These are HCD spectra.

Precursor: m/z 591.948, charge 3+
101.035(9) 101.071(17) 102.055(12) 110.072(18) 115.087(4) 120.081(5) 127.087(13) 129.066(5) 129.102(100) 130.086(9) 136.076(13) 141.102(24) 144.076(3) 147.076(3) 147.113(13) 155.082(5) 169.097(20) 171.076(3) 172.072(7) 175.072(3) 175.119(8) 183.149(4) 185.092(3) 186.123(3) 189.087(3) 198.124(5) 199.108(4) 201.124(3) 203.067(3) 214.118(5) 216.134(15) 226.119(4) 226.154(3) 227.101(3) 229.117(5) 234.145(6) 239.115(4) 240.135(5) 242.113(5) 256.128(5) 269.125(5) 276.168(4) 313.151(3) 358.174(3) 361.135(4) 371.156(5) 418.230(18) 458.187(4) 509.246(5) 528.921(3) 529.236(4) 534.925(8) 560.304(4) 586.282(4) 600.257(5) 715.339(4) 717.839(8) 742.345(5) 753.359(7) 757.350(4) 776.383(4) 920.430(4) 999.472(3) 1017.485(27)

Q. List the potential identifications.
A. [+43.0058]-GAPASDSKPGSSEAAPSSK
Confidence: confident, 99%

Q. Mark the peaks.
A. 101.035 (b1), 102.055 (E immonium), 129.102 (y1-H2O), 130.086 (y1-NH3), 144.076 (a2), 147.113 (y1), 172.072 (b2), 216.134 (y2-H2O), 234.145 (y2), 240.135 (internal APA), 242.113 (internal PGS), 256.128 (internal PAS), 269.125 (b3), 361.135 (internal ASDS), 371.156 (internal PASD), 418.230 (y4), 458.187 (internal PASDS), 509.246 (y11++), 534.925 (y17+++), 560.304 (y6), 586.282 (internal PASDSK), 717.839 (y15++), 753.359 (y16++), 757.350 (b8), 776.383 (y8), 920.430 (y10), 999.472 (y11-H2O), 1017.485 (y11)